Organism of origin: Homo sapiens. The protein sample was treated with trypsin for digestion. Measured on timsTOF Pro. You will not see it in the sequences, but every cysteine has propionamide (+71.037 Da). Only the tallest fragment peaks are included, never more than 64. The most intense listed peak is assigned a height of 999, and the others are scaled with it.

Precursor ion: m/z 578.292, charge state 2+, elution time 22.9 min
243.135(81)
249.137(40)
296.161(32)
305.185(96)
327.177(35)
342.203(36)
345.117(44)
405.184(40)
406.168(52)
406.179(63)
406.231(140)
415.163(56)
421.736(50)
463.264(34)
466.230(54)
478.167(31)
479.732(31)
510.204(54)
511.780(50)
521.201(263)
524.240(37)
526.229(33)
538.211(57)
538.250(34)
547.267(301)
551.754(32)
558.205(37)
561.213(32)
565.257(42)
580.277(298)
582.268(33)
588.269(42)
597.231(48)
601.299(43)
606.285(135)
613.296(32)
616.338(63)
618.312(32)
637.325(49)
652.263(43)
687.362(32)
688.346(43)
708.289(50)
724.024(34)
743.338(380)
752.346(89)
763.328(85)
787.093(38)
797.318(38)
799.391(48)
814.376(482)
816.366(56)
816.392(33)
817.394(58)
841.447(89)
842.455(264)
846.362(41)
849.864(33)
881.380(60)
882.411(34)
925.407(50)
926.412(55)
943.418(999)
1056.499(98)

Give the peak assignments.
305.19 y3, 406.23 y4, 580.28 y5, 743.34 y6, 814.38 y7, 943.42 y8, 1056.50 y9, 342.20 b3, 925.41 y8-H2O, 243.14 internal-IE, 510.20 internal-AYCT, 926.41 y8-H2O iso1

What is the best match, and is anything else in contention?
VIEAYCTSAK
Estimated probability: 99%
Also possible: -

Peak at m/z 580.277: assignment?
You are looking at y5 at m/z 580.277, which corresponds to the last 5 residues (CTSAK), charge 1+.